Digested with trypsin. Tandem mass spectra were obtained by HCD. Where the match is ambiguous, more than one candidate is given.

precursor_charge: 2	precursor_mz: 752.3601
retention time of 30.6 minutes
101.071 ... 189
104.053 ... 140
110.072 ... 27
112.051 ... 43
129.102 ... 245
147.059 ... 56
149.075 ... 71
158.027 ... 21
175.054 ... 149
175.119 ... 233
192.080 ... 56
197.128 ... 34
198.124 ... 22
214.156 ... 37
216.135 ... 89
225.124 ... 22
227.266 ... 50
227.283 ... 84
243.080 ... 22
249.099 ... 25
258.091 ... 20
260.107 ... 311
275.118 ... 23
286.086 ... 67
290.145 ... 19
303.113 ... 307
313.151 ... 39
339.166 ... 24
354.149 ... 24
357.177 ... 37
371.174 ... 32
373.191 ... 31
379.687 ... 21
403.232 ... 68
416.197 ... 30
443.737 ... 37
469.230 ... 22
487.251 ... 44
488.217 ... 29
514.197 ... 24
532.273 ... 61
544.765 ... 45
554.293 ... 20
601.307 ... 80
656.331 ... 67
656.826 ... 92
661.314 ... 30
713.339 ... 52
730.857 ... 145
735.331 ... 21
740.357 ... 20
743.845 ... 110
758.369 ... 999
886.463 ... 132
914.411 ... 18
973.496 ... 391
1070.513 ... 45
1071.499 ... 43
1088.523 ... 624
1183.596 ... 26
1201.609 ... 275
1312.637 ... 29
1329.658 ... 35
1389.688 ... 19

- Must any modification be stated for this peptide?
  Yes, record carbamylation on the N-terminus.

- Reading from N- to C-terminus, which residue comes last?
  R, arginine.

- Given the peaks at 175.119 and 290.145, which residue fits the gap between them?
  The two peaks differ by 115.026; this matches aspartate (D), residue mass 115.027.

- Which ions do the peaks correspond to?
  175.119 = y1 +R | 290.145 = y2 +D | 403.232 = y3 +L | 532.273 = y4 +E | 661.314 = y5 +E | 758.369 = y6 +P | 379.687 = y6 2+ | 886.463 = y7 +K | 443.737 = y7 2+ | 973.496 = y8 +S | 487.251 = y8 2+ | 1088.523 = y9 +D | 544.765 = y9 2+ | 1201.609 = y10 +I | 601.307 = y10 2+ | 1329.658 = y11 +Q | 175.054 = b1 +[+43.0058]-M | 303.113 = b2 +Q | 416.197 = b3 +I | 740.357 = y6-H2O | 371.174 = y6-NH3 2+ | 1070.513 = y9-H2O | 1071.499 = y9-NH3 | 1183.596 = y10-H2O | 1312.637 = y11-NH3 | 656.331 = y11-H2O 2+ | 656.826 = y11-NH3 2+ | 286.086 = b2-NH3 | 514.197 = b4-NH3 | 147.059 = a1 | 275.118 = a2 | 743.845 = parent-NH3 2+ | 198.124 = int(SK-H2O) | 216.135 = int(SK) | 357.177 = int(QID) | 469.230 = int(PEEL) | 101.071 = immonium Q | 104.053 = immonium M

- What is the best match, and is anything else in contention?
  #1 [+43.0058]-MQIDSKPEELDR	0.85

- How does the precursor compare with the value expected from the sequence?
  Against the calculated m/z of 752.3590, the error is +1.4 ppm.

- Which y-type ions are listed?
  y1, y2, y3, y4, y5, y6, y7, y8, y9, y10 and y11.